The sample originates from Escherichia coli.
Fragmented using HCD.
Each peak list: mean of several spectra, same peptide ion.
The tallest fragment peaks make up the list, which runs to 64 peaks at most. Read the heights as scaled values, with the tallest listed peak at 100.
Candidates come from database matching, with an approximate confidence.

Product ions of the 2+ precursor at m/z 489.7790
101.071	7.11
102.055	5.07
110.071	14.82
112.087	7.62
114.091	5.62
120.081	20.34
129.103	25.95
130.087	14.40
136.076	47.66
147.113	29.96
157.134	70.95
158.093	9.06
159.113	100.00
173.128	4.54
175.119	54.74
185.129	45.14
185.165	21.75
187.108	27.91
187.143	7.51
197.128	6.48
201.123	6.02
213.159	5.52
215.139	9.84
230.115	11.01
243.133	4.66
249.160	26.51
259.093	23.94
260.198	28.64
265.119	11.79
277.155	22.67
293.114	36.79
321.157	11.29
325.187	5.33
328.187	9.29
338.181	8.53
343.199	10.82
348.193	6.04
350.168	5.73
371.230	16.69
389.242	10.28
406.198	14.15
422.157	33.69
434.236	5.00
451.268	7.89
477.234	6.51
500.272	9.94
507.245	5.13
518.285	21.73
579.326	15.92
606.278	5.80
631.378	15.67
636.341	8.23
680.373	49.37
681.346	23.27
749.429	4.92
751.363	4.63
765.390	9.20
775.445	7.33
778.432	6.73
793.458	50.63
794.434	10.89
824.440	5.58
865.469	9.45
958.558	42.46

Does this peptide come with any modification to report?
None.

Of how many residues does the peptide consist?
It has 8 residues.

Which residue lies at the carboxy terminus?
It is lysine (K).

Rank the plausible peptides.
LALYEEIK (prob. 99%)

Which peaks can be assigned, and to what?
157.134 a2; 136.076 Y immonium; 185.129 b2; 422.157 YEE internal; 147.113 y1; 260.198 y2; 129.103 y1-H2O; 681.346 y5; 518.285 y4; 371.230 y3-H2O; 130.087 y1-NH3; 406.198 LYE internal; 794.434 y6; 389.242 y3; 500.272 y4-H2O; 865.469 y7; 477.234 ALYE internal; 348.193 ALY internal; 102.055 E immonium

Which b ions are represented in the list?
b2.

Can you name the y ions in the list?
y1, y2, y3, y4, y5, y6 and y7.